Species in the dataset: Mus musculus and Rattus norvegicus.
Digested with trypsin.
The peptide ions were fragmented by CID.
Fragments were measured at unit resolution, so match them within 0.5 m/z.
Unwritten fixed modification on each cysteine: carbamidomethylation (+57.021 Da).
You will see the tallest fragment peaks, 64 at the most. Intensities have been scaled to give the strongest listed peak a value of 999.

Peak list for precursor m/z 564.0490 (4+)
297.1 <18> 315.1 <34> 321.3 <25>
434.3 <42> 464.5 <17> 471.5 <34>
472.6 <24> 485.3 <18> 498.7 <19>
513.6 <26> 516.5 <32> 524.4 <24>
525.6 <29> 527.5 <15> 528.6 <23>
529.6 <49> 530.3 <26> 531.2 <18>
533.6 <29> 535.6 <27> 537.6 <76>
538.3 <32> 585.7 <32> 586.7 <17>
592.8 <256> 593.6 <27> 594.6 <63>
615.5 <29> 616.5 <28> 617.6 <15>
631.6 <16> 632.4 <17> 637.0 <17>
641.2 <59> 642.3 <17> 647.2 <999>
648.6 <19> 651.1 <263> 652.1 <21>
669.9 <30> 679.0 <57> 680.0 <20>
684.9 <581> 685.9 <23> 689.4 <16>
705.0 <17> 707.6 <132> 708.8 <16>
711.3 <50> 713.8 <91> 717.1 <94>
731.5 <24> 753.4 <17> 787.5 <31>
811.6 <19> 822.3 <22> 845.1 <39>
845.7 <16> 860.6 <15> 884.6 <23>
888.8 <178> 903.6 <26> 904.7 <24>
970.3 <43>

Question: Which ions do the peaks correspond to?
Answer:
y4: 516.5
y5: 615.5
y10^2: 594.6
y11^2: 651.1
y12^2: 707.6
y13^2: 787.5
y14^2: 845.1
y15^2: 888.8
y15^3: 592.8
y17^3: 684.9
y18^3: 713.8
b3: 315.1
b7-18: 822.3
y16^3 or b11-18^2: 647.2

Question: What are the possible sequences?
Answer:
  NSLYSDCIIEDKTVVLQKK (confidence 99%)

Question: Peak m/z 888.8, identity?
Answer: For m/z 888.8, the assignment is y15^2: the last 15 residues (SDCIIEDKTVVLQKK), charge 2+.

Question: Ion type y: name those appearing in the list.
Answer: y4, y5, y10, y11, y12, y13, y14, y15, y17 and y18.

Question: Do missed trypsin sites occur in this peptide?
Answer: Count: 2. Location: after K12 and K18.

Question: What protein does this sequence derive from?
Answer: Isoform 3 of SH3 and multiple ankyrin repeat domains protein 2 (Shank2, Q80Z38-3, Mus musculus), residues 25 to 43; the same sequence is also encoded elsewhere (other genes: 1).